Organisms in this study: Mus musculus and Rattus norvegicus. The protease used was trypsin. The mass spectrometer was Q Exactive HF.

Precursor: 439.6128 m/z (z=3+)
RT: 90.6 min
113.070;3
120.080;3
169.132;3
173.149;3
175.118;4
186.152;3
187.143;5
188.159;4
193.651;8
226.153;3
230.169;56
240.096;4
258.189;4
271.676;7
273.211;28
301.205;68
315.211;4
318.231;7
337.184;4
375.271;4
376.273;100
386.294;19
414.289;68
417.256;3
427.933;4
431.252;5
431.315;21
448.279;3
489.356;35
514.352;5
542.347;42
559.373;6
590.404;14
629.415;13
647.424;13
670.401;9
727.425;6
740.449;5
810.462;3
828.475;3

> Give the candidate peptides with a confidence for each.
[TMT6plex]-AIQQGTIK[TMT6plex]
Confidence: 99%

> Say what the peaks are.
376.273 = y1 | 489.356 = y2 | 590.404 = y3 | 647.424 = y4 | 301.205 = b1 | 414.289 = b2 | 542.347 = b3 | 670.401 = b4 | 727.425 = b5 | 828.475 = b6 | 629.415 = y4-H2O | 315.211 = y4-H2O²⁺ | 810.462 = b6-H2O | 273.211 = a1 | 386.294 = a2 | 514.352 = a3 | 230.169 = cleaved tag